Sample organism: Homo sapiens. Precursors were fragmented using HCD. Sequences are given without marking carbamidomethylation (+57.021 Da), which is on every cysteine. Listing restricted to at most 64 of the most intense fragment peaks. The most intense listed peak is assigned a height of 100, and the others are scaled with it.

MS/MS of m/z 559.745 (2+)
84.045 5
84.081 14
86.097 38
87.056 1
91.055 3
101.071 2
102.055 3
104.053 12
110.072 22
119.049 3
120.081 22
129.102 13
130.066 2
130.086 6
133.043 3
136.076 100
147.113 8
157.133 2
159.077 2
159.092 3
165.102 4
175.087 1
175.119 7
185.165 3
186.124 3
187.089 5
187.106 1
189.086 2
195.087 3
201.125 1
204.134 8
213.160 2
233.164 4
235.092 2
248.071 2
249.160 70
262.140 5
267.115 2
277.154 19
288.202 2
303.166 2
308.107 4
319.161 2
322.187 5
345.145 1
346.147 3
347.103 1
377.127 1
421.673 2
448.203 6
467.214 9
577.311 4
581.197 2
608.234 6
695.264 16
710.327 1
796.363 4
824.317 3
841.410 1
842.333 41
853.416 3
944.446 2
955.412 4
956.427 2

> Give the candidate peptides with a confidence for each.
* YLFSCGEDK, 0.99

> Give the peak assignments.
84.05 is imm E-H2O, 84.08 is imm K-NH3, 86.10 is imm L/I, 102.06 is imm E, 120.08 is imm F, 129.10 is y1-H2O+, 130.09 is y1-NH3+, 133.04 is imm C(cam), 136.08 is imm Y, 147.11 is y1+, 248.07 is int(SC), 249.16 is a2+, 262.14 is y2+, 277.15 is b2+, 347.10 is int(CGE), 421.67 is y7++, 448.20 is y4+, 608.23 is y5+, 695.26 is y6+, 824.32 is y7-H2O+, 842.33 is y7+, 955.41 is y8+

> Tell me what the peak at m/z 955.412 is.
At m/z 955.412 the ion is y8+, which denotes the last 8 residues (LFSCGEDK), charge 1+.

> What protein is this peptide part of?
Pleiotropic regulator 1 (PLRG1, O43660), residues 260 to 268.

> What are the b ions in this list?
b2.